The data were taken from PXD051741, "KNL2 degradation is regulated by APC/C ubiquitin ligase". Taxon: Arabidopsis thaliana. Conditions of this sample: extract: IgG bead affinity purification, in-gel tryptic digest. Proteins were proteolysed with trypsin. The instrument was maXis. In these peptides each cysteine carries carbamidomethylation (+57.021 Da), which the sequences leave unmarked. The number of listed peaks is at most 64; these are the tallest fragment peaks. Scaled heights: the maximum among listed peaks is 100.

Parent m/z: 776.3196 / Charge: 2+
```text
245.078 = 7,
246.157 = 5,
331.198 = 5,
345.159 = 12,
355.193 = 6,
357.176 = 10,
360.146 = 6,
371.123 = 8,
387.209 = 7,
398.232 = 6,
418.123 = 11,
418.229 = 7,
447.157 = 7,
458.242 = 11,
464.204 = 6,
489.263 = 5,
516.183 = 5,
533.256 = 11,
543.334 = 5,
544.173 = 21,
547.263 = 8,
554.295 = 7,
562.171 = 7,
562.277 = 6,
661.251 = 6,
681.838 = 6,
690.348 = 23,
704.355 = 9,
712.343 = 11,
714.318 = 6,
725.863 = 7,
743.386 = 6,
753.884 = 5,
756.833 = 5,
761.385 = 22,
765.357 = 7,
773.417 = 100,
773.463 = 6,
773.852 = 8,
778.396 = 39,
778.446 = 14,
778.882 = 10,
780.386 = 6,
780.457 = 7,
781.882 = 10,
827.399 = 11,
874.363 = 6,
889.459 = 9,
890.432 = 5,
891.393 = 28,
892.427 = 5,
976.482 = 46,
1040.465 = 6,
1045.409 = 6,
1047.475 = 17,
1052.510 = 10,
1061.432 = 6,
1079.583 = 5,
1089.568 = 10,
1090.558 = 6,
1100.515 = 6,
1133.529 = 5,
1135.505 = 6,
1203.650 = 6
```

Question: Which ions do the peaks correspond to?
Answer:
ion	m/z
y3	331.198
y4	418.229
y5	533.256
y8	891.393
y10	1047.475
b3	418.123
b5	562.171
b6	661.251
y8-NH3	874.363
b5-H2O	544.173

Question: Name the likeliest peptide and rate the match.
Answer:
1. (+42.01)-MEDSGVNPM(+15.99)DSPSK: 99%